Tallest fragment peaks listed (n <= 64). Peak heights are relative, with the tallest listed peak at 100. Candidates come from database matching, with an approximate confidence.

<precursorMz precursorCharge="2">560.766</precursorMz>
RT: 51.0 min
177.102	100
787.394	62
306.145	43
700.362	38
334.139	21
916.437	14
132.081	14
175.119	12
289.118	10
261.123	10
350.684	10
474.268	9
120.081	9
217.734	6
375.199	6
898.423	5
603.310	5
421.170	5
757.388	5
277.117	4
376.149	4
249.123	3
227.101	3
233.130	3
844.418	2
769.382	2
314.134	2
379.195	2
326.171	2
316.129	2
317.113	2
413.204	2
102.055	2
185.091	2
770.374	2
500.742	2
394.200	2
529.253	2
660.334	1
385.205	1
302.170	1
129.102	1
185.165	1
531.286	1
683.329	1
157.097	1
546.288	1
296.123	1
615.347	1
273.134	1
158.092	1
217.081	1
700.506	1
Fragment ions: imm E = 102.055; imm F = 120.081; int SP-CO = 157.097; y1-NH3 = 158.092; y1 = 175.119; a1 = 177.102; int SP = 185.091; int ES = 217.081; int PE = 227.101; int ESP-H2O = 296.123; a2 = 306.145; int ESP = 314.134; b2-H2O = 316.129; int PEV = 326.171; b2 = 334.139; y6 2+ = 350.684; y3 = 375.199; y7 2+ = 394.200; int SPEV = 413.204; b3 = 421.170; y4 = 474.268; y5 = 603.310; y6-NH3 = 683.329; y6 = 700.362; y7-H2O = 769.382; y7-NH3 = 770.374; y7 = 787.394; y8-H2O = 898.423; y8 = 916.437
Top hit: [Carbamidomethyl]-FESPEVAER 0.75

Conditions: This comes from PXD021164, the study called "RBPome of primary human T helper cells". The sample was obtained from Homo sapiens. Conditions of this sample: material: CD4+ T helper cells (TH0 culture); treatment: UV crosslinking; extract: oligo-dT RNA interactome capture eluate, RNase treated. Enzymatic digestion was performed using trypsin. MS instrument: Q Exactive HF | fragmentation: HCD.